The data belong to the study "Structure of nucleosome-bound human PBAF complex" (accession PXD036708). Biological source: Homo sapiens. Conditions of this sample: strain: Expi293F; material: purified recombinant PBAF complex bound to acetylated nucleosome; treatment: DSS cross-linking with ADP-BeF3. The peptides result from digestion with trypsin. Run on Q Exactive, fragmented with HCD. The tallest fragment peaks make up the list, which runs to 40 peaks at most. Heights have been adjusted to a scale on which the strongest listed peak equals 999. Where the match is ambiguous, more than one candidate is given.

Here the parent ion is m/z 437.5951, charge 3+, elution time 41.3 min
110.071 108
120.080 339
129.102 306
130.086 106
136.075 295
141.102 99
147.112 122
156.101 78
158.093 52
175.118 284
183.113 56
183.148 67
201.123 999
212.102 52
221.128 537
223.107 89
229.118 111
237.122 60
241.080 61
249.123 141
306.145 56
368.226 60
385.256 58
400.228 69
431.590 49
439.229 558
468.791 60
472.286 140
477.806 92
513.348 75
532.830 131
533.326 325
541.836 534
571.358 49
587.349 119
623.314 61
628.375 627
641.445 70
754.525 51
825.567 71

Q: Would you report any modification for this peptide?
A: No, none to report.

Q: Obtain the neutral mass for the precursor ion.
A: Applying (m/z − 1.00728) × 3 yields 1309.763 Da.

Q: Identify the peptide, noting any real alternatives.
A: DIQEALKRPIK, 99%

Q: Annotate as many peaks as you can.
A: y1-H2O at 129.102, y1-NH3 at 130.086, y1 at 147.112, a2 at 201.123, b2 at 229.118, parent-H2O(3+) at 431.590, y8(2+) at 477.806, y4 at 513.348, y9-H2O(2+) at 532.830, y9-NH3(2+) at 533.326, y9(2+) at 541.836, y5 at 641.445, y6 at 754.525, y7 at 825.567